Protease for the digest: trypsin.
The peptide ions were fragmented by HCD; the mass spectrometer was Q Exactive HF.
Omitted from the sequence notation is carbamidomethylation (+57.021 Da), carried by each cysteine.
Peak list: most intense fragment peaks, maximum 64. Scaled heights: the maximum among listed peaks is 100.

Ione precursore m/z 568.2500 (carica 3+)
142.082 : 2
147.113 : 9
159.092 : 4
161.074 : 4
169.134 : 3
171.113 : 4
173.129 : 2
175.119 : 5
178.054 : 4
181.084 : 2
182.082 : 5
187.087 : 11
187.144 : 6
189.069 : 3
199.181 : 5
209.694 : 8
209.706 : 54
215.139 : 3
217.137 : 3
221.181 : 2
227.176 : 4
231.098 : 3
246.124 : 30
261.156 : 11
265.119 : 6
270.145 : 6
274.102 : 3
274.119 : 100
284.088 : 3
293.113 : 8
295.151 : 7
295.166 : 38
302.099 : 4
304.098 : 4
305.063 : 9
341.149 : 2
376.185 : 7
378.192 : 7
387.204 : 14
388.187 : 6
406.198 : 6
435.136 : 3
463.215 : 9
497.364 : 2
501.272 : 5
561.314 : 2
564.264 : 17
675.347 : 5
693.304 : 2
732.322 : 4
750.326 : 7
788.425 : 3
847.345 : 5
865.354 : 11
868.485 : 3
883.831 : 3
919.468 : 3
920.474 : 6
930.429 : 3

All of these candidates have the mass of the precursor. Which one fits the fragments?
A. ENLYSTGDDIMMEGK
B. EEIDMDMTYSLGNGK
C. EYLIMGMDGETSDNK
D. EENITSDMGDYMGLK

Select C (EYLIMGMDGETSDNK). Matching b and y ions: 1 for A, 1 for B, 10 for C and 1 for D.

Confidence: very high
Assigned peaks:
147.11 y1
261.16 y2
376.19 y3
463.22 y4
564.26 y5
693.30 y6
750.33 y7
865.35 y8
293.11 b2
406.20 b3
274.12 y5-17^2
732.32 y7-18
847.35 y8-18
388.19 b3-18
501.27 b4-18
265.12 a2
161.07 internal MG-28
189.07 internal MG
199.18 internal LI-28
227.18 internal LI
231.10 internal ET
284.09 internal DGE-18
302.10 internal DGE
304.10 internal GMD
435.14 internal MGMD